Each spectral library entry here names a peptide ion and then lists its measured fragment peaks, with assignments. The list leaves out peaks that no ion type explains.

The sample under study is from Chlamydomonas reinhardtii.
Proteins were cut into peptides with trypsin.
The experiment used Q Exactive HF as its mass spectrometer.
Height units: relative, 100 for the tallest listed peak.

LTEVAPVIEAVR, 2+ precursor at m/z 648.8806
171.11 (rel. 1) <internal VA>,
175.12 (rel. 2) <y1>,
185.16 (rel. 2) <internal VI-28>,
187.14 (rel. 2) <a2>,
197.13 (rel. 5) <b2-18>,
201.12 (rel. 2) <internal EV-28>,
213.16 (rel. 4) <internal VI>,
215.14 (rel. 4) <b2>,
229.12 (rel. 1) <internal EV>,
231.10 (rel. 1) <internal TE>,
268.17 (rel. 1) <internal VAP>,
326.17 (rel. 6) <b3-18>,
330.16 (rel. 2) <internal TEV>,
344.18 (rel. 4) <b3>,
345.22 (rel. 1) <y3>,
401.20 (rel. 1) <internal TEVA>,
439.25 (rel. 1) <internal PVIE>,
474.27 (rel. 1) <y4>,
510.29 (rel. 1) <internal PVIEA>,
587.35 (rel. 4) <y5>,
609.36 (rel. 2) <internal PVIEAV>,
783.47 (rel. 100) <y7>,
854.51 (rel. 52) <y8>,
953.58 (rel. 26) <y9>,
1082.62 (rel. 42) <y10>
Estimated probability: 99%

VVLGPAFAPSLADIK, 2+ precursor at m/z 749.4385
120.08 (rel. 2) <imm. F>,
129.10 (rel. 2) <y1-18>,
141.10 (rel. 1) <internal PA-28>,
155.08 (rel. 1) <internal GP>,
169.10 (rel. 2) <internal PA>,
171.15 (rel. 8) <a2>,
199.14 (rel. 12) <b2>,
226.12 (rel. 3) <internal GPA>,
268.17 (rel. 2) <internal LGP>,
270.18 (rel. 2) <internal VLG>,
298.18 (rel. 2) <internal PSL>,
316.17 (rel. 4) <internal PAF>,
339.20 (rel. 2) <internal LGPA>,
375.22 (rel. 5) <y3>,
446.26 (rel. 3) <y4>,
484.24 (rel. 15) <internal PSLAD>,
559.34 (rel. 5) <y5>,
597.32 (rel. 6) <internal PSLADI>,
725.42 (rel. 7) <y7-18>,
743.43 (rel. 100) <y7>,
814.46 (rel. 47) <y8>,
961.53 (rel. 70) <y9>,
1032.57 (rel. 21) <y10>,
1129.61 (rel. 38) <y11>,
1186.64 (rel. 42) <y12>
Estimated probability: 99%